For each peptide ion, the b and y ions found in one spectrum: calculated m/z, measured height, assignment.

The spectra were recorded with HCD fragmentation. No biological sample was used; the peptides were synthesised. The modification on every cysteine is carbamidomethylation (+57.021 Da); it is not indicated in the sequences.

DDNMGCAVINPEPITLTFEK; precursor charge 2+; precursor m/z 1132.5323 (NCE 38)
147.113; 90 <y1>
231.061; 220 <b2>
276.155; 160 <y2>
345.104; 659 <b3>
423.224; 360 <y3>
476.145; 160 <b4>
524.271; 619 <y4>
533.166; 240 <b5>
637.356; 410 <y5>
693.197; 40 <b6>
738.403; 519 <y6>
764.234; 130 <b7>
863.302; 80 <b8>
948.540; 999 <y8>
1077.583; 30 <y9>
1174.635; 699 <y10>
1288.678; 280 <y11>
1401.762; 130 <y12>

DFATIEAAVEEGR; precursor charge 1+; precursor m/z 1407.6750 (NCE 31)
175.119; 160 <y1>
232.140; 350 <y2>
361.183; 300 <y3>
435.187; 120 <b4>
490.226; 110 <y4>
548.271; 50 <b5>
660.331; 60 <y6>
677.314; 70 <b6>
731.368; 470 <y7>
748.351; 110 <b7>
819.388; 150 <b8>
1145.580; 80 <y11>
1292.648; 999 <y12>

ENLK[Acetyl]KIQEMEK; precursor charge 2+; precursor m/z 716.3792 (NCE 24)
147.113; 400 <y1>
244.093; 300 <b2>
276.155; 260 <y2>
357.177; 160 <b3>
407.196; 360 <y3>
527.282; 360 <b4>
536.238; 300 <y4>
538.294; 320 <y8²⁺>
578.805; 50 <b9²⁺>
594.836; 849 <y9²⁺>
643.326; 140 <b10²⁺>
651.858; 559 <y10²⁺>
655.377; 50 <b5>
664.297; 519 <y5>
768.461; 290 <b6>
777.381; 799 <y6>
896.520; 170 <b7>
905.476; 999 <y7>
1025.563; 200 <b8>
1075.582; 480 <y8>
1156.603; 150 <b9>
1188.666; 180 <y9>
1285.646; 300 <b10>

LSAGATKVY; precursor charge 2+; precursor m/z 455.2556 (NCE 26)
182.081; 290 <y1>
201.123; 569 <b2>
272.160; 20 <b3>
281.150; 50 <y2>
315.184; 20 <b7²⁺>
329.182; 40 <b4>
355.198; 120 <y7²⁺>
364.719; 10 <b8²⁺>
398.714; 50 <y8²⁺>
409.245; 80 <y3>
501.267; 20 <b6>
510.292; 190 <y4>
581.329; 120 <y5>
629.362; 80 <b7>
638.351; 549 <y6>
709.388; 999 <y7>
728.430; 220 <b8>
796.420; 759 <y8>

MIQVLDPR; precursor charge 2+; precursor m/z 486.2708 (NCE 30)
175.119; 40 <y1>
245.132; 80 <b2>
272.172; 999 <y2>
373.190; 130 <b3>
387.199; 20 <y3>
472.259; 30 <b4>
500.283; 40 <y4>
599.351; 100 <y5>
727.410; 230 <y6>
840.494; 20 <y7>

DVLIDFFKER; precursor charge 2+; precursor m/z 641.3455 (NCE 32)
175.119; 120 <y1>
215.103; 759 <b2>
304.162; 50 <y2>
328.187; 529 <b3>
363.700; 40 <y5²⁺>
421.214; 130 <y6²⁺>
432.257; 90 <y3>
441.271; 40 <b4>
477.756; 230 <y7²⁺>
534.298; 470 <y8²⁺>
556.298; 20 <b5>
579.325; 180 <y4>
583.832; 50 <y9²⁺>
726.393; 400 <y5>
841.420; 999 <y6>
954.504; 609 <y7>
1067.588; 320 <y8>
1107.572; 10 <b9>

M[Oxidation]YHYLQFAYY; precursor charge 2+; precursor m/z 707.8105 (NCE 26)
182.081; 190 <y1>
345.145; 579 <y2>
416.182; 20 <y3>
426.689; 120 <b6²⁺>
448.165; 30 <b3>
500.223; 340 <b7²⁺>
535.742; 290 <b8²⁺>
563.250; 20 <y4>
611.228; 60 <b4>
617.273; 40 <b9²⁺>
724.312; 100 <b5>
852.371; 320 <b6>
999.439; 300 <b7>
1070.476; 999 <b8>
1233.540; 140 <b9>

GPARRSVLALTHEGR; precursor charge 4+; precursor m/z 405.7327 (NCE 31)
175.119; 61 <y1>
232.140; 242 <y2>
249.625; 484 <y4²⁺>
269.664; 45 <b5²⁺>
300.148; 166 <y5²⁺>
313.180; 15 <b6²⁺>
356.690; 30 <y6²⁺>
361.183; 575 <y3>
362.714; 121 <b7²⁺>
382.220; 30 <b4>
392.209; 30 <y7²⁺>
419.256; 303 <b8²⁺>
420.583; 45 <b12³⁺>
448.751; 45 <y8²⁺>
454.775; 999 <b9²⁺>
463.597; 30 <b13³⁺>
498.242; 454 <y4>
511.317; 515 <b10²⁺>
561.841; 333 <b11²⁺>
599.290; 197 <y5>
712.374; 30 <y6>

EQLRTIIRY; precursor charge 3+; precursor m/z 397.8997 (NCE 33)
182.081; 110 <y1>
258.108; 20 <b2>
338.182; 180 <y2>
411.253; 500 <y6²⁺>
451.266; 999 <y3>
467.795; 689 <y7²⁺>
531.825; 180 <y8²⁺>
564.350; 170 <y4>
665.398; 250 <y5>

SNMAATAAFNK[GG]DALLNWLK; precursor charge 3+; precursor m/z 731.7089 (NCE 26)
147.113; 170 <y1>
202.082; 859 <b2>
260.197; 160 <y2>
333.123; 330 <b3>
404.160; 220 <b4>
446.276; 70 <y3>
475.197; 100 <b5>
560.319; 140 <y4>
664.870; 90 <y10²⁺>
673.403; 180 <y5>
738.404; 140 <y11²⁺>
773.922; 260 <y12²⁺>
786.487; 180 <y6>
809.441; 250 <y13²⁺>
857.524; 130 <y7>
859.965; 609 <y14²⁺>
895.483; 999 <y15²⁺>
931.002; 929 <y16²⁺>
972.551; 250 <y8>
996.522; 579 <y17²⁺>
1214.689; 50 <y9>
1328.732; 80 <y10>
1475.801; 90 <y11>

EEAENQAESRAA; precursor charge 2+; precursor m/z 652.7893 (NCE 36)
161.092; 30 <y2>
259.092; 380 <b2>
317.193; 110 <y3>
330.130; 130 <b3>
404.225; 749 <y4>
459.172; 30 <b4>
533.268; 619 <y5>
573.215; 20 <b5>
604.305; 999 <y6>
701.274; 10 <b6>
732.363; 480 <y7>
846.406; 849 <y8>
975.449; 400 <y9>
1046.486; 480 <y10>
1175.529; 20 <y11>

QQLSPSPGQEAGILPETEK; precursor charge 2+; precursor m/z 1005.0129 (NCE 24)
147.113; 40 <y1>
257.124; 300 <b2>
276.155; 40 <y2>
370.208; 240 <b3>
377.203; 110 <y3>
457.241; 320 <b4>
506.246; 20 <y4>
603.298; 999 <y5>
641.325; 110 <b6>
684.854; 200 <y13²⁺>
716.383; 420 <y6>
728.370; 10 <y14²⁺>
776.896; 450 <y15²⁺>
795.400; 10 <b8>
820.412; 210 <y16²⁺>
829.467; 30 <y7>
876.954; 80 <y17²⁺>
886.488; 120 <y8>
923.458; 30 <b9>
940.984; 10 <y18²⁺>
957.525; 110 <y9>
1052.501; 20 <b10>
1086.568; 80 <y10>
1123.538; 30 <b11>
1214.626; 20 <y11>
1271.648; 30 <y12>
1293.643; 80 <b13>
1368.701; 350 <y13>
1406.727; 180 <b14>
1455.733; 40 <y14>
1552.785; 480 <y15>
1639.817; 160 <y16>
1752.901; 70 <y17>